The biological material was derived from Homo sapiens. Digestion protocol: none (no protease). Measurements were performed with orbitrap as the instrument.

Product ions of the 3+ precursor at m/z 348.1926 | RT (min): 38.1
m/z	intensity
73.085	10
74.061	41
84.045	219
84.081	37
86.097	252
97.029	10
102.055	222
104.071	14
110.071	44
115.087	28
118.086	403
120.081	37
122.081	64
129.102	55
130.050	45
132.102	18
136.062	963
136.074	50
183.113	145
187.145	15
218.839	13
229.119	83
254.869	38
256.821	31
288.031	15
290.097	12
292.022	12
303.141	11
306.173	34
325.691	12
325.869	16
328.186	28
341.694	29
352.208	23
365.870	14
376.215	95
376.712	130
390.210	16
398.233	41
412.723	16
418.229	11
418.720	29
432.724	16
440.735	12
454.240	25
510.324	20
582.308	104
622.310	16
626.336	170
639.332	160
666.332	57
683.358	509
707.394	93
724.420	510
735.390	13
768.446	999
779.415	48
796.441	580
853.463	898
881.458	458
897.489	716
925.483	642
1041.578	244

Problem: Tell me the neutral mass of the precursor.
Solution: The value is 1041.556 Da, the product of (m/z − 1.00728) and 3.

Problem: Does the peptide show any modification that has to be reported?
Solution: No modification to report.

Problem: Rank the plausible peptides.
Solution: TPRRDGLEV
Assignment confidence: high
Also possible: none close

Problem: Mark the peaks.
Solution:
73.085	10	none
74.061	41	a1
84.045	219	imm E-H2O
84.081	37	none
86.097	252	imm L/I
97.029	10	none
102.055	222	imm E
104.071	14	none
110.071	44	none
115.087	28	none
118.086	403	y1
120.081	37	none
122.081	64	none
129.102	55	none
130.050	45	none
132.102	18	none
136.062	963	none
136.074	50	none
183.113	145	none
187.145	15	none
218.839	13	none
229.119	83	y2-H2O
254.869	38	none
256.821	31	none
288.031	15	none
290.097	12	none
292.022	12	none
303.141	11	none
306.173	34	none
325.691	12	none
325.869	16	none
328.186	28	none
341.694	29	none
352.208	23	none
365.870	14	none
376.215	95	none
376.712	130	none
390.210	16	b7-NH3^2
398.233	41	none
412.723	16	none
418.229	11	none
418.720	29	none
432.724	16	none
440.735	12	none
454.240	25	b8-H2O^2
510.324	20	none
582.308	104	int PRRDG
622.310	16	none
626.336	170	b5
639.332	160	none
666.332	57	b6-NH3
683.358	509	b6
707.394	93	none
724.420	510	none
735.390	13	none
768.446	999	a7
779.415	48	b7-NH3
796.441	580	b7
853.463	898	none
881.458	458	none
897.489	716	a8
925.483	642	b8
1041.578	244	none

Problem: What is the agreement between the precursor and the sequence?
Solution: Computed m/z 348.1928, giving -0.7 ppm error.

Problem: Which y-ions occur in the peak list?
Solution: y1.